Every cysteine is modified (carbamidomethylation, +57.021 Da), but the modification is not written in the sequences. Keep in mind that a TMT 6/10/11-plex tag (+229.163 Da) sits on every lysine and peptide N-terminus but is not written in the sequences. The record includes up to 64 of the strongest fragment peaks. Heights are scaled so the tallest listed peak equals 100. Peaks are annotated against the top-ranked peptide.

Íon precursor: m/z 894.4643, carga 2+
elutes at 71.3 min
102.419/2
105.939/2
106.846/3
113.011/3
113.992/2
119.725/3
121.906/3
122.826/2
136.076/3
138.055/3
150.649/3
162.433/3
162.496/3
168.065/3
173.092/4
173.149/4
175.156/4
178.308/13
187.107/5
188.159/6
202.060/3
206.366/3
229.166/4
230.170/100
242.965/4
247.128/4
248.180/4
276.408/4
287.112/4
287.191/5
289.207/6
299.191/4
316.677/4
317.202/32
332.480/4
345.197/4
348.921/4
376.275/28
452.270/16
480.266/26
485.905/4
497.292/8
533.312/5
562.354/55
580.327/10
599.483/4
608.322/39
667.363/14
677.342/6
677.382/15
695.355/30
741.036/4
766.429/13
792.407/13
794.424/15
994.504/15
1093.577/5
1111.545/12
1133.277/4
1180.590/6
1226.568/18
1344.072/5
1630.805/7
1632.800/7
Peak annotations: 136.076 (Imm-Y); 187.107 (int. SV); 230.170 (intact tag); 289.207 (a1+); 317.202 (b1+); 376.275 (y1+); 452.270 (a2+); 480.266 (b2+); 562.354 (y2+); 580.327 (a3+); 608.322 (b3+); 667.363 (a4+); 677.342 (b4-H2O+); 677.382 (y3+); 695.355 (b4+); 766.429 (a5+); 792.407 (y4+); 794.424 (b5+); 994.504 (y6+); 1093.577 (y7+); 1111.545 (b8+); 1226.568 (b9+)
Shortlist:
1) SYQSVTTDDWK, high, 99%
PTMs: only the fixed ones
Bond coverage: 9 of 10
Organism: Mus musculus
Order not fixed by the main ion series: none

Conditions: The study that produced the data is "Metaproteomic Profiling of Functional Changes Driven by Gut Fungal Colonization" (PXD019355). Species: Mus musculus. Jejunal tissue lysed by bead-beating, trypsin digested, TMT 6-plex labelled, C18 nanoLC 120 min gradient, Orbitrap Fusion Lumos with MS2 and MS3 (SPS) acquisition. Digestion of the proteins employed trypsin. Acquired on Orbitrap Fusion Lumos with HCD.